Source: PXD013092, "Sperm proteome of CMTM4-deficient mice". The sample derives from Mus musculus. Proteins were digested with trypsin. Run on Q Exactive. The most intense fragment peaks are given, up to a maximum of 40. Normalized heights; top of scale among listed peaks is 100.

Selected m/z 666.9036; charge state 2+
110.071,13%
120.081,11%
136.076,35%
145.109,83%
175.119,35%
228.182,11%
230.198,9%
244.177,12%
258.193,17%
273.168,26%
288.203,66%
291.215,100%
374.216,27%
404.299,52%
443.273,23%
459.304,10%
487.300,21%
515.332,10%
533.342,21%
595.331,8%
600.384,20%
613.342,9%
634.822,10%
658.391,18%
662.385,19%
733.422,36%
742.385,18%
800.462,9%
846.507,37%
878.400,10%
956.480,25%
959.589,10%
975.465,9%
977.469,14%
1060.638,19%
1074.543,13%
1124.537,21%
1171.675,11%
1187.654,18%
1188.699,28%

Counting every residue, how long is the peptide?
It contains 9 residues.

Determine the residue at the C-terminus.
Lysine, symbol K.

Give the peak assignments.
291.215 y1 +K(itraq4); 404.299 y2 +L; 533.342 y3 +E; 662.385 y4 +E; 733.422 y5 +A; 846.507 y6 +L; 959.589 y7 +I; 1060.638 y8 +T; 273.168 b1 +(itraq4)-Q; 374.216 b2 +T; 487.300 b3 +I; 600.384 b4 +L; 800.462 b6 +AE; 515.332 y3-H2O; 459.304 a3; 658.391 prec-NH3^2; 145.109 intact tag

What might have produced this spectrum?
(itraq4)-QTILAEELK(itraq4)
Confidence: 99%

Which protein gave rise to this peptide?
Protein SPMIP7 (Spmip7, Q5NC83), residues 158 to 166; the same sequence is also encoded elsewhere (other genes: 1).

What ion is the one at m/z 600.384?
Peak m/z 600.384 -> b4: the first 4 residues (QTIL), charge 1+.

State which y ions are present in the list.
y1, y2, y3, y4, y5, y6, y7 and y8.

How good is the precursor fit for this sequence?
+1.7 ppm, based on a calculated m/z of 666.9025.